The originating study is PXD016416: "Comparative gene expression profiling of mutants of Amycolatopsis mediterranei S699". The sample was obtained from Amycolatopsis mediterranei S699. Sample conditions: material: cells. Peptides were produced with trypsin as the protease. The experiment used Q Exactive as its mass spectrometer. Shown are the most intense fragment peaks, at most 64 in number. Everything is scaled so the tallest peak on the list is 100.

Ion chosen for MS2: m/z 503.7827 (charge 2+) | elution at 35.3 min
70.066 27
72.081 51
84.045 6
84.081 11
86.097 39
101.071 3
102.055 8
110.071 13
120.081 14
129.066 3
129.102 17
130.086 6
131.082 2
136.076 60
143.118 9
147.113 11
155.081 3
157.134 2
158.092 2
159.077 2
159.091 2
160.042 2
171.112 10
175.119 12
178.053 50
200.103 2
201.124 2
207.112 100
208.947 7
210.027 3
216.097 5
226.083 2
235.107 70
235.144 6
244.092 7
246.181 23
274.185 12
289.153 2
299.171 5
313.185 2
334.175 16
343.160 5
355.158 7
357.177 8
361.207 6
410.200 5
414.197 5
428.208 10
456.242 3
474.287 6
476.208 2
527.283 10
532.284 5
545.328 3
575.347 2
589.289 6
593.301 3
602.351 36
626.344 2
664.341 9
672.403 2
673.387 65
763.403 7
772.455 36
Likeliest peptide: AYVAGALDVK
Estimated confidence: confident, 99%
Modifications: none
Error: +1.3 ppm
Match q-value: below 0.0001
Species: Amycolatopsis mediterranei
Neutral mass: 1005.551 Da
Residues whose order the peaks leave open: A1-Y2
Explained peaks:
72.081: Imm-V
84.081: Imm-K-NH3
86.097: Imm-L/I
101.071: int AG-CO
129.066: int AG
129.102: y1-H2O
130.086: y1-NH3
136.076: Imm-Y
143.118: int VA-CO
147.113: y1
171.112: int VA
200.103: int AGA
207.112: a2
235.107: b2
246.181: y2
299.171: int VAGA
313.185: int AGAL
334.175: b3
357.177: int GALD
361.207: y3
474.287: y4
545.328: y5
602.351: y6
673.387: y7
772.455: y8